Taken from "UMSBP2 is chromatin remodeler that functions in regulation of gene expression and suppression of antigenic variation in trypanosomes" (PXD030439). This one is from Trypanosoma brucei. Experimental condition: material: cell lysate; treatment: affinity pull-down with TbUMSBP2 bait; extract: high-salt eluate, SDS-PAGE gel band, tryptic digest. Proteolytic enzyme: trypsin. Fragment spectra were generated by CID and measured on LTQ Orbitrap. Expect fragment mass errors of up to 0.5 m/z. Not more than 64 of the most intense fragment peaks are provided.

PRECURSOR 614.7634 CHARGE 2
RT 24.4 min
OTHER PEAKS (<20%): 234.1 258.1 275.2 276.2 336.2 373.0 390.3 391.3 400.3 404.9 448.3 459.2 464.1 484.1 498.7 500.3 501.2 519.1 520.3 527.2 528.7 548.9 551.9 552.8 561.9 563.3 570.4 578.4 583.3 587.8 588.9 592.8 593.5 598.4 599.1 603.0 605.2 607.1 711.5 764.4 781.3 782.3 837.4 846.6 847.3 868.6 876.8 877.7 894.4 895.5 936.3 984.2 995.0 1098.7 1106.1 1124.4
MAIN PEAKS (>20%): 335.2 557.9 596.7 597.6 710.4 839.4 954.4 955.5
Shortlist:
- NC[+57.0215]DEFDITSK - 99%
Modifications: carbamidomethylation on C2
Molecular formula: C50H77N13O21S
Calculated monoisotopic mass: 1227.5078 Da
Precursor error: +3.6 ppm
Bonds covered: 8 of 9
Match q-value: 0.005
From protein: Aconitate hydratase (Tb10.61.2880, Q388J9)
Protein's organism: Trypanosoma brucei
Observed mass: 1227.512 Da
Peak assignments:
ion	m/z
y2	234.1
b2-NH3	258.1
b2	275.2
y3	335.2
y4	448.3
b4-H2O	501.2
b4	519.1
b4 isotope	520.3
y9++	557.9
y5	563.3
y6	710.4
y6 isotope	711.5
b6	781.3
b6 isotope	782.3
y7	839.4
b7	894.4
b7 isotope	895.5
y8	954.4
y8 isotope	955.5